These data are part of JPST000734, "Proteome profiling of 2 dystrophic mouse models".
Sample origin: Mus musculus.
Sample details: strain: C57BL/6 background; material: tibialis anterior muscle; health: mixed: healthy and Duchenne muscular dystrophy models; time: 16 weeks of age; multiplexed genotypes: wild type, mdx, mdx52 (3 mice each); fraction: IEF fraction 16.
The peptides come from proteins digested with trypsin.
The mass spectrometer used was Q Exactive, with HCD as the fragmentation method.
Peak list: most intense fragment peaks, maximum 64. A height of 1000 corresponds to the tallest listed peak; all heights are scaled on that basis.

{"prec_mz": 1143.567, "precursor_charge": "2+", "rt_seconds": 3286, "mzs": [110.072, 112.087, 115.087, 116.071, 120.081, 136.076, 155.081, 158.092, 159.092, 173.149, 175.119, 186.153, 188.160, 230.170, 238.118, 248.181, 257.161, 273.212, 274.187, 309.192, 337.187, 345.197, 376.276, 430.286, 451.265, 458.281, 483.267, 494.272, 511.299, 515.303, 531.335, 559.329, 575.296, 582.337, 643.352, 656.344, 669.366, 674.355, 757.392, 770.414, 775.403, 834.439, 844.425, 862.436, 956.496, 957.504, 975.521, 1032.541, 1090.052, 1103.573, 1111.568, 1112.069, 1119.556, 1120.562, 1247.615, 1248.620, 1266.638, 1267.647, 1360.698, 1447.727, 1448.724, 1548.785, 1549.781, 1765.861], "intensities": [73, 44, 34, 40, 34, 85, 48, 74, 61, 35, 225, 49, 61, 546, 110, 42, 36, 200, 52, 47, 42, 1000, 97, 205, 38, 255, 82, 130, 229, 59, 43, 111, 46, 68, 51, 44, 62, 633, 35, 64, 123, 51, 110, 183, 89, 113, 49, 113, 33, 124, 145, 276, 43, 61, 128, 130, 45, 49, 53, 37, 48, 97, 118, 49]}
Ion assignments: {"175.119": "y1 +R", "274.187": "y2 +V", "575.296": "y5 +PGM[Oxidation]", "345.197": "b1 +[TMT6plex]-D", "458.281": "b2 +I", "559.329": "b3 +T", "674.355": "b4 +D", "775.403": "b5 +T", "862.436": "b6 +S", "975.521": "b7 +I", "1032.541": "b8 +G", "1103.573": "b9 +A", "1266.638": "b10 +Y", "158.092": "y1-NH3", "257.161": "y2-NH3", "511.299": "y5-CH4SO", "582.337": "y6-CH4SO", "669.366": "y7-CH4SO", "770.414": "y8-CH4SO", "956.496": "y9-CH4SO", "1119.556": "y10-CH4SO", "1247.615": "y12-CH4SO", "1360.698": "y13-CH4SO", "1447.727": "y14-CH4SO", "1548.785": "y15-CH4SO", "656.344": "b4-H2O", "757.392": "b5-H2O", "844.425": "b6-H2O", "957.504": "b7-H2O", "1248.620": "b10-H2O", "430.286": "a2", "531.335": "a3", "834.439": "a6", "1111.568": "prec-CH4SO 2+", "155.081": "internal-PG", "112.087": "imm(R-NH3)", "136.076": "imm(Y)", "159.092": "imm(W)", "230.170": "cleaved tag", "1112.069": "prec-CH4SO 2+ iso1", "1267.647": "b10 iso1", "1448.724": "y14-CH4SO iso1", "1549.781": "y15-CH4SO iso1"}
Call: [TMT6plex]-DITDTSIGAYWTSAPGM[Oxidation]VR (prob. 98%)
Molecular formula: C97[13C]4H157N24[15N]O33S
Explained intensity: 82%
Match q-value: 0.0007
From protein: Collagen alpha-1(XII) chain (Col12a1, Q60847)
Residues: 915-933
Species: Mus musculus
Observed mass: 2285.119 Da